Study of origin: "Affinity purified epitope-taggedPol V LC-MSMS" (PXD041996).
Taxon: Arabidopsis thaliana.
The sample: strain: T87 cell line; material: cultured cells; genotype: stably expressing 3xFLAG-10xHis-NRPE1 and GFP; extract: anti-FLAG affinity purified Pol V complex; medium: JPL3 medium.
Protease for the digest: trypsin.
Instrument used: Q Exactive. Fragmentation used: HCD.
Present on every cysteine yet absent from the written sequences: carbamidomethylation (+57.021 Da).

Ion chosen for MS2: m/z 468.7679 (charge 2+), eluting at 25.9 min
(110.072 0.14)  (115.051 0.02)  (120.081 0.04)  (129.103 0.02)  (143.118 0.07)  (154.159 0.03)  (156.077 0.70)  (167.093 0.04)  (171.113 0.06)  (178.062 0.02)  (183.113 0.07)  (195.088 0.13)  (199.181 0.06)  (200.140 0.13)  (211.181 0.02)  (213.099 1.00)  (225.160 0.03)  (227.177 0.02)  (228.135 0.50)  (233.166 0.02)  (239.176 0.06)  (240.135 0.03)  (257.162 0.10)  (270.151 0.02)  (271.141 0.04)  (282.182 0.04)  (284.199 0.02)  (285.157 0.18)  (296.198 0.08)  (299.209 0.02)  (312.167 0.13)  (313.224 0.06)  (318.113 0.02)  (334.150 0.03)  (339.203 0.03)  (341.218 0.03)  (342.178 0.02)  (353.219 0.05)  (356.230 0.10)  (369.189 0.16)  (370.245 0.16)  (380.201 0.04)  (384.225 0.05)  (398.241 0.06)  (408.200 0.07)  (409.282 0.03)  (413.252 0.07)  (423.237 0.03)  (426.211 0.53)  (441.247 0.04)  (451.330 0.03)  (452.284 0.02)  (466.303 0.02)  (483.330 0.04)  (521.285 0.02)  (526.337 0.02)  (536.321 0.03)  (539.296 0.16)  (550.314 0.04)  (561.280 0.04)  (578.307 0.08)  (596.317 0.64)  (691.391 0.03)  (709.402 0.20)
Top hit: GGILGLGGVGH
Match confidence: firm, 99%
Alternatives: none found
Precursor mass error: +2.5 ppm
Share of listed intensity explained: 77%
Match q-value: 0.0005
Peptide ends: one end was not made by the enzyme
Residues the ladder does not order: none
Annotated peaks: 156.077 (y1) | 213.099 (y2) | 312.167 (y3) | 369.189 (y4) | 426.211 (y5) | 539.296 (y6) | 270.151 (y6 2+) | 596.317 (y7) | 709.402 (y8) | 115.051 (b2) | 228.135 (b3) | 341.218 (b4) | 398.241 (b5) | 195.088 (y2-H2O) | 200.140 (a3) | 313.224 (a4) | 370.245 (a5) | 143.118 (int. GI-CO) | 171.113 (int. GI) | 199.181 (int. IL-CO) | 227.177 (int. IL) | 271.141 (int. GGVG) | 284.199 (int. GIL) | 285.157 (int. GLGG) | 110.072 (immonium H)